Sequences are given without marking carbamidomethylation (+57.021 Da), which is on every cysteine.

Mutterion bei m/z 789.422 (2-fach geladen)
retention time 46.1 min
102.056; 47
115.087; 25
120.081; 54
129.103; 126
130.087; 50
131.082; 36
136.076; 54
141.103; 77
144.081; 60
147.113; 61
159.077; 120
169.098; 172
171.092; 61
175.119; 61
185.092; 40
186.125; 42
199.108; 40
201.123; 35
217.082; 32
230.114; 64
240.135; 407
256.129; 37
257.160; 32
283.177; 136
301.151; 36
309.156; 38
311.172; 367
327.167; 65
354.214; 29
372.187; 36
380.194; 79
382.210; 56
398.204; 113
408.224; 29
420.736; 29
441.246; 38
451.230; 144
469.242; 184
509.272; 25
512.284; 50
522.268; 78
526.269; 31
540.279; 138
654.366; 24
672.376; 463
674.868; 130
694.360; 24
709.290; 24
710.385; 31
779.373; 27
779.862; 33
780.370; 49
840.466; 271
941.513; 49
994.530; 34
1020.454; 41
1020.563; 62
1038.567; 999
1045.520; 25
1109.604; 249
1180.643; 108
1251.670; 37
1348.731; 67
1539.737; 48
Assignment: SAAPAAAPTPAPPSMIK (0.99)
Modified residues: none
Elemental formula: C70H116N18O21S
Calculated mass: 1576.8283 Da
Bonds covered: 10 of 16
What each peak is:
1038.567	y10
672.376	y6
240.135	int(AAP)
311.172	int(AAPA)
840.466	y8
1109.604	y11
469.242	b6
169.098	int(AP)
451.230	b6-H2O
540.279	b7
674.868	y14++
129.103	y1-H2O
159.077	b2
398.204	b5
1180.643	y12
380.194	b5-H2O
522.268	b7-H2O
141.103	int(AP-CO)
1348.731	y14
327.167	b4
230.114	b3
1020.563	y10-H2O
147.113	y1
512.284	a7
130.087	y1-NH3
941.513	y9
199.108	int(PT)
185.092	int(PS)
441.246	a6
309.156	b4-H2O
1251.670	y13
131.082	a2
526.269	int(PPSMI)
710.385	y15++
420.736	y8++
408.224	int(PAAAP)
509.272	int(PAAAPT)
654.366	y6-H2O

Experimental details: This one is from Homo sapiens. The technique used to fragment the peptides was HCD.